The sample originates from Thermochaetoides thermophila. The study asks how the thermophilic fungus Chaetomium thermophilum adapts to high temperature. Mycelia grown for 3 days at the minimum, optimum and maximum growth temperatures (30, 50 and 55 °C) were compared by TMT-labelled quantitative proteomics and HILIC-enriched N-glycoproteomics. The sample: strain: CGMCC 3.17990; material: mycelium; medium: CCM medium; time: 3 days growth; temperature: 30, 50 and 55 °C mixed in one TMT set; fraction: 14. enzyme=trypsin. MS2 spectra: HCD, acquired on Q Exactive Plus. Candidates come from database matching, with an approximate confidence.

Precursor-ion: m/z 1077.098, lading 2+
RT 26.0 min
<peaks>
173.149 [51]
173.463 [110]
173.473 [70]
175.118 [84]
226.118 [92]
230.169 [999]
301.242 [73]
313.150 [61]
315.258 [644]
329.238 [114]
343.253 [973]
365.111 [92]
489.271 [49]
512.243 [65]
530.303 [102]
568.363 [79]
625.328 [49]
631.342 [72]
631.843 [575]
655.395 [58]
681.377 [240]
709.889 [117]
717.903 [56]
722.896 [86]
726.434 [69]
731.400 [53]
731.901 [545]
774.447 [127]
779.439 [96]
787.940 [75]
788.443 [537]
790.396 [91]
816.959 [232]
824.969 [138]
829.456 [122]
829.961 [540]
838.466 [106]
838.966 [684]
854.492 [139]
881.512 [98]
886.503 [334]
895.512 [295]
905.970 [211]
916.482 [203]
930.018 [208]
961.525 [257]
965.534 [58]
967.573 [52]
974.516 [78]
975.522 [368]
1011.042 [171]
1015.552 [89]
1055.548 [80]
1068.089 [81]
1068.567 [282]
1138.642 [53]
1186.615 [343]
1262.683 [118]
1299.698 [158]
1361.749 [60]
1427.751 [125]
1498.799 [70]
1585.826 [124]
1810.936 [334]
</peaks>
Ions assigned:
intact tag: 230.169
b1: 343.253
a1: 315.258
y11: 1186.615
y17: 1810.936
y17^2: 905.970
y8: 916.482
y12: 1299.698
b6: 854.492
y13: 1427.751
y15: 1585.826
y7: 829.456
y4: 530.303
y9: 1015.552
y1: 175.118
prec-H2O^2: 1068.089
b3: 568.363
y14: 1498.799
b5: 726.434
int. PQSAQ: 512.243
int. PQS: 313.150
b4: 655.395
b9: 1138.642
b7: 967.573
int. PQSAQL: 625.328
Call: [TMT6plex]-IPQSAQLGNVSGLENQLR (secure)
Modified residues: a TMT 6/10/11-plex tag on the N-terminus
Calculated monoisotopic mass: 2152.1803 Da
Intensity explained: 42%
Backbone bonds with an ion: 11 of 17
Protein's organism: Chaetomium thermophilum
Precursor neutral mass: 2152.181 Da
Residues the ladder does not order: P2-Q3, G8-N9, G12-E14, N15-L17
Another precursor seems to contribute: [TMT6plex]-VC[Carbamidomethyl]TAEK[TMT6plex]DVTLTLC[Carbamidomethyl]AD, charge 2, m/z 1077.56; its peaks: y3 365.111, b2 489.271, b5 790.396, b7 1262.683, b8 1361.749